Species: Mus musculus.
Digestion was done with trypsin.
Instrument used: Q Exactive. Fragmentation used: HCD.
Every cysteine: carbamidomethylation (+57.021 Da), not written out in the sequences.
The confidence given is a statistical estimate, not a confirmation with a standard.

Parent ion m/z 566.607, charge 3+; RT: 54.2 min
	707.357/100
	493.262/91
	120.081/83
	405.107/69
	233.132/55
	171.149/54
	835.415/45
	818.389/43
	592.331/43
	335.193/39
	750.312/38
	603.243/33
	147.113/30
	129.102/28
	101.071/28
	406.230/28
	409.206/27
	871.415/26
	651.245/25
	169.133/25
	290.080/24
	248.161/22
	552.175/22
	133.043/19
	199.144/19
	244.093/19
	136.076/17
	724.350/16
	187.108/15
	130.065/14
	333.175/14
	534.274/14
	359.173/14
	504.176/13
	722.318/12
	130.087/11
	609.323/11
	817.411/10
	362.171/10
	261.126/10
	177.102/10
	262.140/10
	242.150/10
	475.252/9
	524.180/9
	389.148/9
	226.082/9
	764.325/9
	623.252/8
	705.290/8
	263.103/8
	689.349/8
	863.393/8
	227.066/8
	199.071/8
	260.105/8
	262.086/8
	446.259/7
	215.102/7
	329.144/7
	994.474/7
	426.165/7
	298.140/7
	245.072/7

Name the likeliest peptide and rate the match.
VVCEDFLQDVSASTK (prob. 99%)

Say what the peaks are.
immonium Q	101.071
immonium F	120.081
y1-H2O	129.102
y1-NH3	130.087
immonium C(cam)	133.043
y1	147.113
a2	171.149
internal VS	187.108
b2	199.144
internal DV	215.102
internal LQ	242.150
internal QD	244.093
y2	248.161
internal VC	260.105
internal CE-CO	262.086
internal DF	263.103
internal CE	290.080
y3	335.193
b3	359.173
internal VCE	389.148
internal CED	405.107
y4	406.230
y8-H2O++	409.206
y5-H2O	475.252
y5	493.262
internal VCED	504.176
internal CEDF	552.175
y6	592.331
b5	603.243
y7-H2O	689.349
y7	707.357
a6	722.318
b6	750.312
y8-H2O	817.411
y8-NH3	818.389
y8	835.415
b7	863.393